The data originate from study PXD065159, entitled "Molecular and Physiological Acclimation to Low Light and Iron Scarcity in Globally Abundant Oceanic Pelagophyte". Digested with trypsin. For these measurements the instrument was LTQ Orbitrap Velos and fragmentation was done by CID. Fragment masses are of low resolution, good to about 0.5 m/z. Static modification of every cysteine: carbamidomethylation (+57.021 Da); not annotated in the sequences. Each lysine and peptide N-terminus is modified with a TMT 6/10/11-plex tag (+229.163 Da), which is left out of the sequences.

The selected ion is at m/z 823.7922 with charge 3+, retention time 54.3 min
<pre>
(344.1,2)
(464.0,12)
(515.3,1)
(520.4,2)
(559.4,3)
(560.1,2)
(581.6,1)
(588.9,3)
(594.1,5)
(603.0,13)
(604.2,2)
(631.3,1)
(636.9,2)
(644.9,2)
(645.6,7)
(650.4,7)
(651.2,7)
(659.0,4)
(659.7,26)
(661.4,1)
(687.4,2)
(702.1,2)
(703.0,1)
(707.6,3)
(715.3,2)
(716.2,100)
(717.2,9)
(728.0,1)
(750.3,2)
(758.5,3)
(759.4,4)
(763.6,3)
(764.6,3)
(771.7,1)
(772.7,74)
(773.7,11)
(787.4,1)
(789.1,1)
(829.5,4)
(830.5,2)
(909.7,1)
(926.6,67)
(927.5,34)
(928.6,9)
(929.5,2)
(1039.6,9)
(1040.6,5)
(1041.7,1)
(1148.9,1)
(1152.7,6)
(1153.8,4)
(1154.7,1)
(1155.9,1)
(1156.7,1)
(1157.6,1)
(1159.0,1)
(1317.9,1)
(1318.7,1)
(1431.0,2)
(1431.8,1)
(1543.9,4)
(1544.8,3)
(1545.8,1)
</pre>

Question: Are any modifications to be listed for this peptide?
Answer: The answer is no.

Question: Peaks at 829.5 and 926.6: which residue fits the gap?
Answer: The peaks are 97.1 apart, matching proline (P) with residue mass 97.1.

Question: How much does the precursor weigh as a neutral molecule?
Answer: 2468.355 Da, i.e. (m/z − 1.00728) × 3.

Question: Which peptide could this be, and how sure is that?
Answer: ERGDSQTNSILIPGGSIVQLR
Match confidence: 99%

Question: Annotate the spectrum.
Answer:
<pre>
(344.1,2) ?
(464.0,12) y9^2
(515.3,1) ?
(520.4,2) ?
(559.4,3) b8^2
(560.1,2) ?
(581.6,1) ?
(588.9,3) ?
(594.1,5) ?
(603.0,13) b9^2
(604.2,2) ?
(631.3,1) ?
(636.9,2) ?
(644.9,2) ?
(645.6,7) ?
(650.4,7) b10-18^2
(651.2,7) ?
(659.0,4) ?
(659.7,26) b10^2
(661.4,1) ?
(687.4,2) b4
(702.1,2) ?
(703.0,1) ?
(707.6,3) ?
(715.3,2) ?
(716.2,100) b11^2
(717.2,9) ?
(728.0,1) ?
(750.3,2) ?
(758.5,3) ?
(759.4,4) ?
(763.6,3) b12-18^2
(764.6,3) ?
(771.7,1) ?
(772.7,74) b12^2
(773.7,11) ?
(787.4,1) ?
(789.1,1) ?
(829.5,4) y8
(830.5,2) y8 13C
(909.7,1) ?
(926.6,67) y9
(927.5,34) y9 13C
(928.6,9) ?
(929.5,2) ?
(1039.6,9) y10
(1040.6,5) y10 13C
(1041.7,1) ?
(1148.9,1) ?
(1152.7,6) y11
(1153.8,4) y11 13C
(1154.7,1) ?
(1155.9,1) ?
(1156.7,1) ?
(1157.6,1) ?
(1159.0,1) ?
(1317.9,1) ?
(1318.7,1) ?
(1431.0,2) ?
(1431.8,1) ?
(1543.9,4) b12
(1544.8,3) b12 13C
(1545.8,1) ?
</pre>

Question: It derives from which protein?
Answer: RRM domain-containing protein (PCAL00307_LOCUS4241, A0A7S4E431), residues 117 to 137; the same sequence is also encoded elsewhere (other genes: 1).

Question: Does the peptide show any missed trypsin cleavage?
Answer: Total missed: 1 (after R2).

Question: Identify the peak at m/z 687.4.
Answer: The signal at m/z 687.4 corresponds to b4, namely the first 4 residues (ERGD), charge 1+.

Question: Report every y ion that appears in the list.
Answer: y8, y9, y10 and y11.